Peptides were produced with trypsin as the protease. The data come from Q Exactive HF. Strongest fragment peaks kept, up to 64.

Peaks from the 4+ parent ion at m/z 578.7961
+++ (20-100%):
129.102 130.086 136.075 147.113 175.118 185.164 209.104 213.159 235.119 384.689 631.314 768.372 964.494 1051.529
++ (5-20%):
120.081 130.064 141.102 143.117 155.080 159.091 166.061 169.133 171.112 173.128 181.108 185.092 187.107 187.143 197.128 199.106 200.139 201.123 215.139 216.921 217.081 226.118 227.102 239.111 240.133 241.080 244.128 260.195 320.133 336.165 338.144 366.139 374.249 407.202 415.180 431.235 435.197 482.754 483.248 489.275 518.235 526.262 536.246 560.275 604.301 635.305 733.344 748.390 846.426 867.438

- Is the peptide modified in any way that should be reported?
  No, none.

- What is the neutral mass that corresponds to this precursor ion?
  2311.155 Da; that is (m/z − 1.00728) times 4.

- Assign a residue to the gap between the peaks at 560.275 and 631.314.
  The separation is 71.039, consistent with alanine (A) at residue mass 71.037.

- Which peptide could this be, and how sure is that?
  LVTPHAEPTTDVSPVHAEQQR
Confidence in the match: confident, 99%
Could also be: -

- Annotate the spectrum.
  175.118 [y1], 431.235 [y3], 560.275 [y4], 631.314 [y5], 768.372 [y6], 384.689 [y6++], 867.438 [y7], 964.494 [y8], 482.754 [y8++], 1051.529 [y9], 526.262 [y9++], 213.159 [b2], 748.390 [b7], 185.164 [a2], 320.133 [internal HAE-H2O], 336.165 [internal TPH], 338.144 [internal HAE], 407.202 [internal TPHA], 415.180 [internal PTTD], 435.197 [internal PHAE]